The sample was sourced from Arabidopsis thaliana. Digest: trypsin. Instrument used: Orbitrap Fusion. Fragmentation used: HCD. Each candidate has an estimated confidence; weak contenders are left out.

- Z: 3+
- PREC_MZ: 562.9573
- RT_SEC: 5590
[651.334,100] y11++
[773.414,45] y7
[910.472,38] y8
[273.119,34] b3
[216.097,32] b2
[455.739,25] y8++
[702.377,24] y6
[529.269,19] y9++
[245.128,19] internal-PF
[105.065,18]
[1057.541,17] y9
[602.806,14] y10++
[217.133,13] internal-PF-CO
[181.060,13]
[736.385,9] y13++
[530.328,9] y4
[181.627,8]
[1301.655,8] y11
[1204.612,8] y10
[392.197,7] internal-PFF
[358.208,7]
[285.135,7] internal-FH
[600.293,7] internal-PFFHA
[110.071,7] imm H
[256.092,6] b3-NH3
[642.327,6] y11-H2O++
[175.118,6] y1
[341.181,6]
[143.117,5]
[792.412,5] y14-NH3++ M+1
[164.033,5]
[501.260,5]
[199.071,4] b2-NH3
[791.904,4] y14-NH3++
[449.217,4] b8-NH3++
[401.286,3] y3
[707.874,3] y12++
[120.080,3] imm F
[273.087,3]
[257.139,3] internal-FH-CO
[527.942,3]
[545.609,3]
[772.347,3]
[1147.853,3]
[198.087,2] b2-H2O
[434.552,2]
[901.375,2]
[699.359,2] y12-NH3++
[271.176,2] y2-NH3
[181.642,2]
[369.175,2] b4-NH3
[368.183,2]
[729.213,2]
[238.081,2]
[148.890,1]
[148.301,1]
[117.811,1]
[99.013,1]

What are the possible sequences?
SQGIPFFHAGDEILR, 99%

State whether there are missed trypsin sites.
No.